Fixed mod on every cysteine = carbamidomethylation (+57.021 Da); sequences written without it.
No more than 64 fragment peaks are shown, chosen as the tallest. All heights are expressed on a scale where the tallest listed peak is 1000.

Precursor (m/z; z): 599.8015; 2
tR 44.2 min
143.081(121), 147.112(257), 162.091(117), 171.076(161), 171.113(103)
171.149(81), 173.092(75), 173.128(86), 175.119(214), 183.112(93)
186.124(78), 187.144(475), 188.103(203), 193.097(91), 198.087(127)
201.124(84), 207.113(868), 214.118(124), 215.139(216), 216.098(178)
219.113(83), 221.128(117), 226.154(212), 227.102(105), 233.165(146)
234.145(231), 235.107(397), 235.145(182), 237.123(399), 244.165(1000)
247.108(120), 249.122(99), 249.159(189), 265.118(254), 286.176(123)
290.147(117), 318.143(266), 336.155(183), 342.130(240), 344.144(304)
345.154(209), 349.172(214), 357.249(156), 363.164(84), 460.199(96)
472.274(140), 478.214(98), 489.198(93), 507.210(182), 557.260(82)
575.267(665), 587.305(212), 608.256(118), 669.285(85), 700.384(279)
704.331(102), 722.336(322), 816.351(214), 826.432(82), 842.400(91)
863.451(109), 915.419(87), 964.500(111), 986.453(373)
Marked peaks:
147.112 y1 +K
244.165 y2 +P
357.249 y3 +L
472.274 y4 +D
587.305 y5 +D
700.384 y6 +I
863.451 y7 +Y
964.500 y8 +T
235.107 b2 +YA
336.155 b3 +T
226.154 y2-18
318.143 b3-18
207.113 a2
344.144 int. IDD
507.210 int. YIDD
Possible identities:
- YATYIDDLPK (confidence 0.99)
Modified residues: none
Elemental formula: C56H83N11O18
Calculated monoisotopic mass: 1197.5918 Da
Precursor mass error: -2.8 ppm
From protein: nitric oxide dioxygenase (MMYC01_207155, A0A175W1X2)
Protein positions: 67-76
Taxon: Madurella mycetomatis
Observed mass: 1197.588 Da
Order not fixed by the main ion series: Y1-A2

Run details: Origin (species): Madurella mycetomatis. Conditions of this sample: strain: MM55; material: mycelia; treatment: iron limitation; time: 7 days; medium: iron-deplete yeast nitrogen base with glucose and glutamine, pH 6.5; extract: SDS lysate, FASP tryptic digest. Digested with trypsin. MS/MS on Q Exactive, fragmentation by HCD.